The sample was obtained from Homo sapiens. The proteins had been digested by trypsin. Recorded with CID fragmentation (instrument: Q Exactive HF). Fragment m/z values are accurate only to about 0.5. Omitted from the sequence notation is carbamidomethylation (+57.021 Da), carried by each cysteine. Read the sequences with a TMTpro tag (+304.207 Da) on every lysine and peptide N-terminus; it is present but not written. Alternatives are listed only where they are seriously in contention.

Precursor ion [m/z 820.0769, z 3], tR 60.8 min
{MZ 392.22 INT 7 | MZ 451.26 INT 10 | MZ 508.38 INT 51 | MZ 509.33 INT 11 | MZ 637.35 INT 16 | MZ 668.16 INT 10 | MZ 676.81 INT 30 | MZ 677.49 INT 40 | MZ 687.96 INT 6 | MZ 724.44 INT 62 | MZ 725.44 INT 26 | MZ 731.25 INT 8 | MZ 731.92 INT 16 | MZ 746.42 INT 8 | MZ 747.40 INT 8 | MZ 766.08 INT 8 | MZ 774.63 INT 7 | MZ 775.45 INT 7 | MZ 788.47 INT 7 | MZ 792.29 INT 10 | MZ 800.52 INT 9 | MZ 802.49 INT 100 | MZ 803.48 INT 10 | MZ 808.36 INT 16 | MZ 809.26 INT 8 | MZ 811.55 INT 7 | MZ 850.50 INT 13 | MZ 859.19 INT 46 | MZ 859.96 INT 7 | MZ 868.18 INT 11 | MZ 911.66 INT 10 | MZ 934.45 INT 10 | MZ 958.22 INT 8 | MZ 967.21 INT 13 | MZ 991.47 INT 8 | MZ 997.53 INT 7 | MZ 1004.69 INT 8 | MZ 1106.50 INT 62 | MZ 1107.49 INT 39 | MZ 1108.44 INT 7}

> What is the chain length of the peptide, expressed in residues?
Peptide length = 19 residues.

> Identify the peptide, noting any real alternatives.
- SPQESTGDPGNSSSVSEGK	confident, 99%

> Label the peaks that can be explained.
y4	724.44
b8	1106.50
y2	508.38
b15-H2O^2	859.19
b8+i	1107.49
y11^2	676.81
y4+i	725.44
y3	637.35
b17-H2O^2	967.21
y2+i	509.33
b15^2	868.18
b16^2	911.66
b6	934.45
y1	451.26
b12^2	731.25
b4	746.42
b13-H2O^2	766.08
b18^2	1004.69
b7	991.47
b1	392.22
y7	997.53
b11^2	687.96

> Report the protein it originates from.
Zinc finger transcription factor Trps1 (TRPS1, Q9UHF7), residues 1041 to 1059.

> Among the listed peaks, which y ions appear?
y1, y2, y3, y4, y7 and y11.

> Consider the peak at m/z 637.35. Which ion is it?
What appears at m/z 637.35 is y3, namely the last 3 residues (EGK), charge 1+.